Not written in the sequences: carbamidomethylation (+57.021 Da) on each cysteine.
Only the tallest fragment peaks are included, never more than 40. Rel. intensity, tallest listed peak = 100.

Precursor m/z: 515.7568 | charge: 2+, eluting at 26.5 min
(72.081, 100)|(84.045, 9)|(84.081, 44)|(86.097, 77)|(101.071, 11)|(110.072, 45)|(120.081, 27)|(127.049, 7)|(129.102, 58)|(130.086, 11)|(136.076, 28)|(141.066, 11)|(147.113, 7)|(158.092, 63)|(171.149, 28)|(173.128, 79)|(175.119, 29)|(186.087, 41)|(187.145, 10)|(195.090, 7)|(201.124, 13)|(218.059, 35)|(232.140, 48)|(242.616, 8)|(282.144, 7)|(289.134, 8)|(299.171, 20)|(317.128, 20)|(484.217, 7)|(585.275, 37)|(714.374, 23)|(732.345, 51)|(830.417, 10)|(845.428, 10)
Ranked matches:
1. NALFTHDGR	99%
Modifications: none
Theoretical neutral mass: 1029.4992 Da
Mass error: -0.1 ppm
Share of listed intensity explained: 47%
Explained peaks:
* 86.097 = L/I immonium
* 110.072 = H immonium
* 120.081 = F immonium
* 158.092 = a2
* 175.119 = y1
* 186.087 = b2
* 232.140 = y2
* 242.616 = y4++
* 282.144 = b3-NH3
* 299.171 = b3
* 585.275 = y5
* 732.345 = y6
* 845.428 = y7

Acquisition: The analysed material came from Dreissena polymorpha. The digestion used trypsin. Mass spectrometer: Q Exactive HF.